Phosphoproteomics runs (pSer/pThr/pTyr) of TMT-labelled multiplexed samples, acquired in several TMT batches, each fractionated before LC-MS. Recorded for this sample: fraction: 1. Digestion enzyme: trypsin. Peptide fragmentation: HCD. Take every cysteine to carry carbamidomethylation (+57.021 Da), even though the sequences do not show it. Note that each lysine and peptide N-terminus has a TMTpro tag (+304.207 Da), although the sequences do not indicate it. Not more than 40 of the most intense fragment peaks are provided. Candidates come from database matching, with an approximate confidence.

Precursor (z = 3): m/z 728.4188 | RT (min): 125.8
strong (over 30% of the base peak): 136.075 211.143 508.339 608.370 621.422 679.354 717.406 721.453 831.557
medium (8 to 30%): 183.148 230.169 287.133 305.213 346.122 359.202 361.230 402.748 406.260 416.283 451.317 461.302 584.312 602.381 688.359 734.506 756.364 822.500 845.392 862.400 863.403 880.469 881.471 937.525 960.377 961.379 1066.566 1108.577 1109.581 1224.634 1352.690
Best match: GVFITN[Deamidated]ETGQPLIGK
Assignment confidence: secure
Molecular formula: C87[13C]14H165N19[15N]4O29 | Theoretical neutral mass: 2182.2495 Da | Precursor mass error: -6.8 ppm | Bonds covered: 12 of 14 | Order not shown by the fragments: G1-V2, T8-G9
Annotation: y1 (451.317) | y2 (508.339) | y3 (621.422) | y4 (734.506) | y5 (831.557) | y5²⁺ (416.283) | b2 (461.302) | b3 (608.370) | b4 (721.453) | b5 (822.500) | b6 (937.525) | b7 (1066.566) | b9 (1224.634) | b10 (1352.690) | internal PL-CO (183.148) | internal PL (211.143) | internal TGQ (287.133) | internal TN[Deamidated]E (346.122) | intact tag (305.213)